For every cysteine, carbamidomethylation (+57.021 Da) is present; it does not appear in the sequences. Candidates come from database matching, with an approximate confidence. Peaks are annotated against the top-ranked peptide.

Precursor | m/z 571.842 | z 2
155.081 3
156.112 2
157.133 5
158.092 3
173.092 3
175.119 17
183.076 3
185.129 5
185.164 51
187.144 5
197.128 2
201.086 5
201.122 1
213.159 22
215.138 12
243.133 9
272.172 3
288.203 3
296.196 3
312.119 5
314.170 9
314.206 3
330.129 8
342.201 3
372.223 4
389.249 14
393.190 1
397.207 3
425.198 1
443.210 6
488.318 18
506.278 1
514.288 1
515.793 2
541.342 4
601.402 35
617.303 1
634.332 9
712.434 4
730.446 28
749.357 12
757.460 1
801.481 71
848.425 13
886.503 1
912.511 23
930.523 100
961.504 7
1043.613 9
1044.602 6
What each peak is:
175.12	y_1
288.20	y_2
389.25	y_3
488.32	y_4
601.40	y_5
730.45	y_6
801.48	y_7
930.52	y_8
1043.61	y_9
213.16	b_2
342.20	b_3
158.09	y_1-NH3
372.22	y_3-NH3
712.43	y_6-H2O
912.51	y_8-H2O
185.16	a_2
314.21	a_3
173.09	int. EA-CO
183.08	int. EA-H2O
187.14	int. TL-CO
197.13	int. TL-H2O
201.09	int. EA
201.12	int. VT
215.14	int. TL
243.13	int. LE
312.12	int. EAE-H2O
314.17	int. LEA
330.13	int. EAE
443.21	int. LEAE
Putative peptide: VLEAELVTLR (prob. 0.99)
PTMs: none
Chemical formula: C51H91N13O16
Calculated monoisotopic mass: 1141.6707 Da
Explained intensity: 85%
Bonds covered: 9 of 9
Precursor neutral mass: 1141.669 Da
Stretches of unproven order: none

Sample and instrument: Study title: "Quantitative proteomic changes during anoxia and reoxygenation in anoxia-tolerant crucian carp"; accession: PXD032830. Tissue lysis, acetone precipitation, reduction and alkylation, trypsin digestion, ZipTip C18 cleanup; nano-LC on a 50 cm PepMap C18 column with a Q Exactive, data-dependent top-10 HCD, label-free quantification. Sample details: organism: Carassius carassius. Digestion was done with trypsin. Mass spectrometer: Q Exactive.